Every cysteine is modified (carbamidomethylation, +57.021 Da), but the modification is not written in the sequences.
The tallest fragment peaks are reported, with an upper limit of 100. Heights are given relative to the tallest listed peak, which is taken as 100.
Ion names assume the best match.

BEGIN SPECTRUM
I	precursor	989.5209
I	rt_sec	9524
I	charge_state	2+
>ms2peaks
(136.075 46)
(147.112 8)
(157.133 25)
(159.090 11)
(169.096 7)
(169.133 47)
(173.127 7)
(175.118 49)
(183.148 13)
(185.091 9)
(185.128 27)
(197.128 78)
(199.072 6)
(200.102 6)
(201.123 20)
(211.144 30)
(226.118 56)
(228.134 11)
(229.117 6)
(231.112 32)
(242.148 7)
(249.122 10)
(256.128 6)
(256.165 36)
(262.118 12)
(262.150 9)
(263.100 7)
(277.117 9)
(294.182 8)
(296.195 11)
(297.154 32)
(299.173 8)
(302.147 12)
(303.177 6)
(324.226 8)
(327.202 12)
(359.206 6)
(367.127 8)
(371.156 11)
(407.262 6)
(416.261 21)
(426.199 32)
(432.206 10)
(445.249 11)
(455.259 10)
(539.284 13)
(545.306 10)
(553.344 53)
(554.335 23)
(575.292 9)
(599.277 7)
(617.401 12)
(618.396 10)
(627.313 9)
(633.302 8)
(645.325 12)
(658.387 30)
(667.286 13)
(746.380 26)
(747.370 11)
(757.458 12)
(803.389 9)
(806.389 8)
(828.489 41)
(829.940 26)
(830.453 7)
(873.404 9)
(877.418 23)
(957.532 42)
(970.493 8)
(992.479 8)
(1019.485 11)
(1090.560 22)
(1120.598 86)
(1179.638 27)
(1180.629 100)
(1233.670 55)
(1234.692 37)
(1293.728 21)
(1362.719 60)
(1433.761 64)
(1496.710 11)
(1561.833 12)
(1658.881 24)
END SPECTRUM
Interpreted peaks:
y1 +R: 175.118
y2 +Q: 303.177
y3 +I: 416.261
y4 +E: 545.306
y5 +L: 658.387
y6 +V: 757.458
y7 +A: 828.489
y8 +E: 957.532
y9 +Y: 1120.598
y10 +L: 1233.670
y11 +E: 1362.719
y12 +A: 1433.761
y13 +Q: 1561.833
y14 +P: 1658.881
y14 2+: 829.940
b2 +FT: 249.122
b2-H2O: 231.112
b3-H2O: 302.147
b6-NH3: 599.277
APQ internal: 297.154
PQAE internal: 426.199
PQAEL internal: 539.284
imm(Y): 136.075
Proposed sequence: FTAPQAELYEAVLEIQR (99%)
Elemental formula: C90H140N22O28; Calculated mass: 1977.0207 Da; Error: +3.3 ppm; Cleavages seen: 15 of 16; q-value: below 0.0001; From protein: Xaa-Pro aminopeptidase 3 (Xpnpep3, B7ZMP1); Precursor neutral mass: 1977.027 Da

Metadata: In terms of species, the sample is from Mus musculus. Protease used: trypsin. MS/MS on Q Exactive, fragmentation by HCD.